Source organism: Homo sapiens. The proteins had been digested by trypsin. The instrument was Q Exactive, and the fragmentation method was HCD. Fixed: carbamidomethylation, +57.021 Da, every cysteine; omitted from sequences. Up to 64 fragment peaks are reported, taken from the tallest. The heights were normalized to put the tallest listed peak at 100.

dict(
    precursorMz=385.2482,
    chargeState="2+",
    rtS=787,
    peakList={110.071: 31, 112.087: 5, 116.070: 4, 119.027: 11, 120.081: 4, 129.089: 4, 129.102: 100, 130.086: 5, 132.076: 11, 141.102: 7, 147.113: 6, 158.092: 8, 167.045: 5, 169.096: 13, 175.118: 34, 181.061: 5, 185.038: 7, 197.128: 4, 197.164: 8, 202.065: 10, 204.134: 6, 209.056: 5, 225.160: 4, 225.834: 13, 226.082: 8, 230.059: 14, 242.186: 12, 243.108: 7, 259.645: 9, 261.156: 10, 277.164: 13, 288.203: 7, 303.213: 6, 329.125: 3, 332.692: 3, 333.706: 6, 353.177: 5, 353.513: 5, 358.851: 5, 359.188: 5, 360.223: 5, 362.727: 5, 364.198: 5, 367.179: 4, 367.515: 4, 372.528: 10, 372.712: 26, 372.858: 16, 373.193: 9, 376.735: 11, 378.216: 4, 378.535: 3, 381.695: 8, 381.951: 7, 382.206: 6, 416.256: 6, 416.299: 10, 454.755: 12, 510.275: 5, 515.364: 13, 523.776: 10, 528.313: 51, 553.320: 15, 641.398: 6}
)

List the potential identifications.
KIPAVGGK
Reliability: very high

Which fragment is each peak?
129.102 [y1-H2O+] | 130.086 [y1-NH3+] | 147.113 [y1+] | 197.128 [b4-NH3++] | 204.134 [y2+] | 225.160 [b2-NH3+] | 242.186 [b2+] | 261.156 [y3+] | 360.223 [y4+] | 376.735 [parent-NH3++] | 528.313 [y6+] | 641.398 [y7+]